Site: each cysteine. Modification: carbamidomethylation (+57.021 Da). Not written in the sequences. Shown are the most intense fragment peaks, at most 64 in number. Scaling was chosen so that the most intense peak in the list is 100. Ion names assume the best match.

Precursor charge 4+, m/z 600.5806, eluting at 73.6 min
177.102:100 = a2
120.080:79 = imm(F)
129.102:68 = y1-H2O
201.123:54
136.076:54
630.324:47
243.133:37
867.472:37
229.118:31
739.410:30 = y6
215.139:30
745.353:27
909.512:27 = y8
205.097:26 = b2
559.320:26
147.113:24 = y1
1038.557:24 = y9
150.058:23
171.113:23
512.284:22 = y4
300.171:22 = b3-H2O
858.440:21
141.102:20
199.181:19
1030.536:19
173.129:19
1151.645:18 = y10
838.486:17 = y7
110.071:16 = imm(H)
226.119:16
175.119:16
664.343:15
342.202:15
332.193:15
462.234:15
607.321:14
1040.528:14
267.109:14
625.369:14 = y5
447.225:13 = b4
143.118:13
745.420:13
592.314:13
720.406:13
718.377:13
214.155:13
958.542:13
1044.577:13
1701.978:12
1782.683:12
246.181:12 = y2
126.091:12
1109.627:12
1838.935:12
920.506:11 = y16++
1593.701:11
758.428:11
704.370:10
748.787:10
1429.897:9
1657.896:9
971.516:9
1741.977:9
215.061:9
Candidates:
1) GFIEIKPTFSQLEAVNLHEVK [0.99]
Mods: none
Calculated monoisotopic mass: 2398.2896 Da
Precursor error: +1.5 ppm
Backbone bonds with an ion: 12 of 20
Organism: Homo sapiens
Order not fixed by the main ion series: G1-F2, I3-E4, K6-Q11, H18-E19

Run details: Derived from Homo sapiens. Conditions of this sample: clinical group: histologically normal; time: adult; material: testis; extract: SDS-PAGE gel protein fractionation; method: gel fractionation, LTQ Orbitrap Elite; fraction: 07. The digestion used trypsin. MS/MS fragmentation: HCD.